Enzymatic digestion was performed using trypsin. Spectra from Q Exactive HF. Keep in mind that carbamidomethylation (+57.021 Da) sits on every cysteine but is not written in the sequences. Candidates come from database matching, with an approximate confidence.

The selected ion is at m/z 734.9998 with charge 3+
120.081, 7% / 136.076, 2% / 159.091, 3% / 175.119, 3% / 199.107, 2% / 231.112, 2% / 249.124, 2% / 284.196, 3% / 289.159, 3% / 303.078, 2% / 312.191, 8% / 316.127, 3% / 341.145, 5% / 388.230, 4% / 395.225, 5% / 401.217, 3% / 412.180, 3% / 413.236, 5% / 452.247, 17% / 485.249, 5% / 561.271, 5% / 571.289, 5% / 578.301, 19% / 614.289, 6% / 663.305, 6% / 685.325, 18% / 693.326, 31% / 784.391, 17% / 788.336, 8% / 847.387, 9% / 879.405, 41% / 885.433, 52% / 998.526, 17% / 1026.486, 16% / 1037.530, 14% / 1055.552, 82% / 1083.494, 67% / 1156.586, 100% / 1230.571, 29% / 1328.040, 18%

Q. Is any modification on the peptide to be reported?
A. Yes, the following: oxidation to kynurenine on W15.

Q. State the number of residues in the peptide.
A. Length: 19 residues.

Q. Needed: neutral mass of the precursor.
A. 2201.978 Da, from (m/z − 1.00728) × 3.

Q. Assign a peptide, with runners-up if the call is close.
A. EFGIDPENAFGFWDW[Trp->Kynurenin]VGGR
Match confidence: 0.90

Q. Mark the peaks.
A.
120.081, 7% F immonium / 136.076, 2% unassigned / 159.091, 3% W immonium / 175.119, 3% y1 / 199.107, 2% unassigned / 231.112, 2% unassigned / 249.124, 2% a2 / 284.196, 3% unassigned / 289.159, 3% y3 / 303.078, 2% unassigned / 312.191, 8% unassigned / 316.127, 3% b3-18 / 341.145, 5% internal PEN / 388.230, 4% y4 / 395.225, 5% unassigned / 401.217, 3% unassigned / 412.180, 3% internal PENA / 413.236, 5% unassigned / 452.247, 17% unassigned / 485.249, 5% unassigned / 561.271, 5% y5-17 / 571.289, 5% unassigned / 578.301, 19% y5 / 614.289, 6% unassigned / 663.305, 6% unassigned / 685.325, 18% unassigned / 693.326, 31% y6 / 784.391, 17% unassigned / 788.336, 8% b7 / 847.387, 9% unassigned / 879.405, 41% y7 / 885.433, 52% unassigned / 998.526, 17% unassigned / 1026.486, 16% y8 / 1037.530, 14% unassigned / 1055.552, 82% unassigned / 1083.494, 67% y9 / 1156.586, 100% unassigned / 1230.571, 29% y10 / 1328.040, 18% unassigned

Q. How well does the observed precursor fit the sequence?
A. Calculated m/z 735.0008 implies an error of -1.4 ppm.